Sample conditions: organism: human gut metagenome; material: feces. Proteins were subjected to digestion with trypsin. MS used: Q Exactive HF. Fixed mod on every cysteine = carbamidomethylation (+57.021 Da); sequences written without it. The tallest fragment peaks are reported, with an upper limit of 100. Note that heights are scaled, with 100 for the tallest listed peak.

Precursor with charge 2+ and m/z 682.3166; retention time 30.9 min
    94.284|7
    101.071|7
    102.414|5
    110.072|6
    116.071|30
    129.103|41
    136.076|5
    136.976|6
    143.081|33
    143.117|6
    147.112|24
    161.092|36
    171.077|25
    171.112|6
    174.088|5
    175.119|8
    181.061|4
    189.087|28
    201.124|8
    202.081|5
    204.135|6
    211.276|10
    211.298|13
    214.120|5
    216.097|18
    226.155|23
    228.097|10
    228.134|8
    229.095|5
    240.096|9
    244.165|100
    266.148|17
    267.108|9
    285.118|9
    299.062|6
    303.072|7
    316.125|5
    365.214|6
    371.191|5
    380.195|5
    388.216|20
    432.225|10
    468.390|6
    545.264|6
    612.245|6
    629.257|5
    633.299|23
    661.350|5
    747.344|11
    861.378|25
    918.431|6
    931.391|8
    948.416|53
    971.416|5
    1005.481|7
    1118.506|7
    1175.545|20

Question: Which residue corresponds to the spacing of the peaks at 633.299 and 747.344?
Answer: Between the peaks lies a gap of 114.045, matching asparagine (N), for which the residue mass is 114.043.

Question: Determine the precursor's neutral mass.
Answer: 1362.619 Da [(m/z − 1.00728) × 2].

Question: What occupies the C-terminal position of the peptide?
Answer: The residue is lysine (K).

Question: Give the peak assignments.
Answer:
m/z 147.112: y1 +K
m/z 244.165: y2 +P
m/z 432.225: y4 +GM
m/z 633.299: y6 +SN
m/z 747.344: y7 +N
m/z 861.378: y8 +N
m/z 948.416: y9 +S
m/z 1175.545: y12 +GGL
m/z 189.087: b2 +ST
m/z 129.103: y1-H2O
m/z 226.155: y2-H2O
m/z 931.391: y9-NH3
m/z 171.077: b2-H2O
m/z 228.097: b3-H2O
m/z 285.118: b4-H2O
m/z 971.416: b11-H2O
m/z 161.092: a2
m/z 143.117: int. GL-CO
m/z 171.112: int. GL
m/z 174.088: int. SN-CO
m/z 201.124: int. LS
m/z 202.081: int. SN
m/z 216.097: int. TGG
m/z 228.134: int. GGL
m/z 316.125: int. SNN

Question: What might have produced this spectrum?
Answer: STGGLSNNSNGMPK
Estimated confidence: 99%
Also possible: n/a

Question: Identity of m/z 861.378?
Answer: That's y8 at m/z 861.378, in other words the last 8 residues (NNSNGMPK), charge 1+.